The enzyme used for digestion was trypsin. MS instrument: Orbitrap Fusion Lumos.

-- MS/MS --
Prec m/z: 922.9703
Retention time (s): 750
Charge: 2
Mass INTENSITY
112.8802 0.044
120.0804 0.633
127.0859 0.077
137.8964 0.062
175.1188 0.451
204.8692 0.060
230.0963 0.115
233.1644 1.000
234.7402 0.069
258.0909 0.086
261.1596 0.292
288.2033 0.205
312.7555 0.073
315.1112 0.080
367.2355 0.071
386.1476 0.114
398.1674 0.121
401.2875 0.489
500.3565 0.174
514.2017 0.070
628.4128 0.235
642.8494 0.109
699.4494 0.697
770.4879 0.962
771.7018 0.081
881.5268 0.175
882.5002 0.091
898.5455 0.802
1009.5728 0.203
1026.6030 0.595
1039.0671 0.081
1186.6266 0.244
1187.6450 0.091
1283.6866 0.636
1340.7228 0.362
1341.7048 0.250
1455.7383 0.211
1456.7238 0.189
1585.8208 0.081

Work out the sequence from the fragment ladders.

Neutral mass 1843.926 Da (precursor m/z 922.9703, 2+).

Beginning at water plus a proton (19.018), read the y ions from the C-terminus:
y1 175.1188: +156.1010 = R
y2 288.2033: +113.0845 = L/I
y3 401.2875: +113.0842 = L/I
y4 500.3565: +99.0690 = V
y5 628.4128: +128.0563 = Q
y6 699.4494: +71.0366 = A
y7 770.4879: +71.0385 = A
y8 898.5455: +128.0576 = Q
y9 1026.6030: +128.0575 = Q
y10 1186.6266: +160.0236 = C(+57.02)
y11 1283.6866: +97.0600 = P
y12 1340.7228: +57.0362 = G
y13 1455.7383: +115.0155 = D
What remains between the final y ion and the whole peptide (MH+)? 389.20 = a gap (residues unknown)

Partial sequence: <gap 389.20>DGPC(+57.02)QQAAQVLLR. Each L may be isoleucine.

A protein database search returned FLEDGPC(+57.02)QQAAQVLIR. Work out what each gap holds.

- FLE: calculated 389.195, observed 389.20
Total: 1843.925 Da calculated, 1843.926 Da from the precursor.

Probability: 99%
Fragment assignments:
immonium F: 120.0804
y1: 175.1188
internal PC(+57.02)-CO: 230.0963
a2: 233.1644
internal PC(+57.02): 258.0909
b2: 261.1596
y2: 288.2033
internal GPC(+57.02): 315.1112
internal PC(+57.02)Q: 386.1476
y3: 401.2875
y4: 500.3565
y5: 628.4128
y6: 699.4494
y7: 770.4879
y8-NH3: 881.5268
y8: 898.5455
y9-NH3: 1009.5728
y9: 1026.6030
y10: 1186.6266
y11: 1283.6866
y12: 1340.7228
y13: 1455.7383